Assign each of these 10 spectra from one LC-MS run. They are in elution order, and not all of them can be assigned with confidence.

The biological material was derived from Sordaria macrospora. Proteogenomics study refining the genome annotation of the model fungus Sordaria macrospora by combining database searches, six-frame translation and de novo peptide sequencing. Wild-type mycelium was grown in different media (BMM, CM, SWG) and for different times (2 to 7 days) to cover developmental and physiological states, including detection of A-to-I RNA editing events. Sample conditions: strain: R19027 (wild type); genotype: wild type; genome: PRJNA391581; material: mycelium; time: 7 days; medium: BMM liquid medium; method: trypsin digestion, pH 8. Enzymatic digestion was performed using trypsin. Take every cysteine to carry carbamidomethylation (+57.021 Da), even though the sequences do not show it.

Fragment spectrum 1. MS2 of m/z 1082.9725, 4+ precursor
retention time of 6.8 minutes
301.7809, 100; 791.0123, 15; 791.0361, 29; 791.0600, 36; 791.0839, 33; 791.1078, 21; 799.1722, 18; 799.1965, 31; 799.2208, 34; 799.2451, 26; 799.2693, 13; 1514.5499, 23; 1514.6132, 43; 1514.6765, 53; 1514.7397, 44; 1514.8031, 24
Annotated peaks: no ion series assigned
Interpretation: not identified

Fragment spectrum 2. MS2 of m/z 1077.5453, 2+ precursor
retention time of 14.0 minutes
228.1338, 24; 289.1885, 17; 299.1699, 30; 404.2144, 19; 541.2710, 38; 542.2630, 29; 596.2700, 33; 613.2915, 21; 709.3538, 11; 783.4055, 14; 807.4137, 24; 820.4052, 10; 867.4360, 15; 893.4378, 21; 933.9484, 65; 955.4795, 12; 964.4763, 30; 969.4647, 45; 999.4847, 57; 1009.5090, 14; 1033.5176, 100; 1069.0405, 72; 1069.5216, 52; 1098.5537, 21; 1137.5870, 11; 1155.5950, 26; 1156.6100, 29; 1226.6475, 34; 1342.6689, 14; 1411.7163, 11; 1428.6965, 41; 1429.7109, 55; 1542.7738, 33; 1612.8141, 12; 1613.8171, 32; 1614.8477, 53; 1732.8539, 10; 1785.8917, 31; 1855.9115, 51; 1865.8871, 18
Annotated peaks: no ion series assigned
Interpretation: no confident match

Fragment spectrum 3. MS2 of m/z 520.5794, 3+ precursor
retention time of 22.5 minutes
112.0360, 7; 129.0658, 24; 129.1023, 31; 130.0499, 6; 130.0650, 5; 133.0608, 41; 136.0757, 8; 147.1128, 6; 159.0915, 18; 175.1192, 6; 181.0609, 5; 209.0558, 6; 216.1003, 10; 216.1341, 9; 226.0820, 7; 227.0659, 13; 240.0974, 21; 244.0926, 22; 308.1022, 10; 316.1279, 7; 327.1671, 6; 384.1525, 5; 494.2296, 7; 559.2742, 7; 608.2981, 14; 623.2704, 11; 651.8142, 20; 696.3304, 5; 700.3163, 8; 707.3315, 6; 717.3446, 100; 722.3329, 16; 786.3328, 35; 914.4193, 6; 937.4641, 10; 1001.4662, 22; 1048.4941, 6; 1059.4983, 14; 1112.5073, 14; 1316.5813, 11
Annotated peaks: no ion series assigned
Interpretation: not identified
A peptide near this m/z would explain some peaks: DQWESKYEEM[+15.9949]AK (3+, m/z 520.56): y1 147.1128, b2 244.0926, y4 494.2296, y5 623.2704, y6 786.3328, y8 1001.4662, y10 1316.5813

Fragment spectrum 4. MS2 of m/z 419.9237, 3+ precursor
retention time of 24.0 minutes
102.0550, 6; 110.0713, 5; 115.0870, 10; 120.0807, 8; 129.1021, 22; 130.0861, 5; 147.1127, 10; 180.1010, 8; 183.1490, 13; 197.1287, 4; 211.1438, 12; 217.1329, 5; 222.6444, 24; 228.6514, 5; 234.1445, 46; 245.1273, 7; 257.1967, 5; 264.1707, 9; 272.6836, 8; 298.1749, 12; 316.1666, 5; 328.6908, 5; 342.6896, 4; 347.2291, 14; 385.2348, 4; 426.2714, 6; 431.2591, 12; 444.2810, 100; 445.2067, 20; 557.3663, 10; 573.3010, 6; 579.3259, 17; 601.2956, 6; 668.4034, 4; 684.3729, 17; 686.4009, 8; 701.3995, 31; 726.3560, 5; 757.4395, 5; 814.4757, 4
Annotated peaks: no ion series assigned
Interpretation: no peptide assigned

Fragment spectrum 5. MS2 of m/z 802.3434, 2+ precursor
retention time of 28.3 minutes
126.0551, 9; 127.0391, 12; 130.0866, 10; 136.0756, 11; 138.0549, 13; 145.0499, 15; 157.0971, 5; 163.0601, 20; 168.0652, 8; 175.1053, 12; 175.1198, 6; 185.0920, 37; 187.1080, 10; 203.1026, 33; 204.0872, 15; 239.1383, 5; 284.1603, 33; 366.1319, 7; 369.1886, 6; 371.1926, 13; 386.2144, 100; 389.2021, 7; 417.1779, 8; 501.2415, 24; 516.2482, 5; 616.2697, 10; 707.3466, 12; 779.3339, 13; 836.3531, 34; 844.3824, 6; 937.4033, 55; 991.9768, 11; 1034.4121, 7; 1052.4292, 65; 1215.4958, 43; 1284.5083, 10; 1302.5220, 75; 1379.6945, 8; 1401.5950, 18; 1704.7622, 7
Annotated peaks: no ion series assigned
Interpretation: no confident match

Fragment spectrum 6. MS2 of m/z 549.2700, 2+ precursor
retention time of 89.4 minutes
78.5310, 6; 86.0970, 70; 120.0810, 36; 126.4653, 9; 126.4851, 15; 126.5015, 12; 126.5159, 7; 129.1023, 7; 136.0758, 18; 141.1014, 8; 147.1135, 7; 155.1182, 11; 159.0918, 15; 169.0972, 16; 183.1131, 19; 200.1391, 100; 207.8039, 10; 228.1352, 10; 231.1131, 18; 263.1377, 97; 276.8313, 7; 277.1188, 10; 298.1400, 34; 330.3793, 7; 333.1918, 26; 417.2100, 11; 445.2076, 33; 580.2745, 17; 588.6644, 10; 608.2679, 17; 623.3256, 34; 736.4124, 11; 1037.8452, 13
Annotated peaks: no ion series assigned
Interpretation: no reliable match

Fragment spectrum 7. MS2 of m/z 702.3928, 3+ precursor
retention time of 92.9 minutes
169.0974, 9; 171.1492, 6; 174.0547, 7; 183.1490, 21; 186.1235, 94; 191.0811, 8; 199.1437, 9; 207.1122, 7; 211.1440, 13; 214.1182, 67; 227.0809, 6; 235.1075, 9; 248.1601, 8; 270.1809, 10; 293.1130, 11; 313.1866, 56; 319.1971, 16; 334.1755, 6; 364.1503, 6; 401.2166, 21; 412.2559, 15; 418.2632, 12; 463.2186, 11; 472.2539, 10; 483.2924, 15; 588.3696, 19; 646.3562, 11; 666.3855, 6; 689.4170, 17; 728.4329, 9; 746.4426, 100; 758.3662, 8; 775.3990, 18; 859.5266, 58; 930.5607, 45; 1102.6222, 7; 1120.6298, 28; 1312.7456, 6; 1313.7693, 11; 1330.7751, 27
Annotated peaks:
m/z 1330.7751: y12
m/z 775.3990: b7
m/z 1312.7456: y12-H2O
m/z 1313.7693: y12-NH3
m/z 758.3662: b7-NH3
Interpretation: LQSLFDAPDFSKITGKPIK, probability 30% / anything else, probability 70%

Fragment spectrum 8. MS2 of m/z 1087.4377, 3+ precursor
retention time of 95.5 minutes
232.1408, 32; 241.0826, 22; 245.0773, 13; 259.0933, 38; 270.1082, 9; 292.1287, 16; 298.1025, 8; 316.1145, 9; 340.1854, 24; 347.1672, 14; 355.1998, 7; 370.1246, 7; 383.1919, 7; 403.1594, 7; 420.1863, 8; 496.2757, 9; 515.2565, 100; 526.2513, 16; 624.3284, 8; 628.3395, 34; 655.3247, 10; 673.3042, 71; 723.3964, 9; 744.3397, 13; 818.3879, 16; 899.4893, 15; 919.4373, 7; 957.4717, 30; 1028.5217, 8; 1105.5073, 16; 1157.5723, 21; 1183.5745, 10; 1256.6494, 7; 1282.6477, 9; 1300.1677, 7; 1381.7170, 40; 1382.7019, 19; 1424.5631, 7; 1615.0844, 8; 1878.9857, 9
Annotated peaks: no ion series assigned
Interpretation: none found

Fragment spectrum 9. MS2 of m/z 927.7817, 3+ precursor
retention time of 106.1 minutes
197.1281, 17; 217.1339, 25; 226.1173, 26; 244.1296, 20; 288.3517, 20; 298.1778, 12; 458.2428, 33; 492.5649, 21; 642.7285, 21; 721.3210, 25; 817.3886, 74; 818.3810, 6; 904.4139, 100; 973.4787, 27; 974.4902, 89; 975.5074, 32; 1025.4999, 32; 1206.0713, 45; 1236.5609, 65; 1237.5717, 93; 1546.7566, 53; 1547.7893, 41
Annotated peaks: no ion series assigned
Interpretation: no confident match

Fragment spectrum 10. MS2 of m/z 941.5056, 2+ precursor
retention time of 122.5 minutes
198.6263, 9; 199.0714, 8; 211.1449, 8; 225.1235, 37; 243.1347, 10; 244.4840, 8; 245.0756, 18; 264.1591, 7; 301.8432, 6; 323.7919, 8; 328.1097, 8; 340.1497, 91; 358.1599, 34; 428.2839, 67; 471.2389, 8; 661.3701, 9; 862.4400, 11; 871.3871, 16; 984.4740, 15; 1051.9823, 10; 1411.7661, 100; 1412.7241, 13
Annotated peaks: no ion series assigned
Interpretation: none found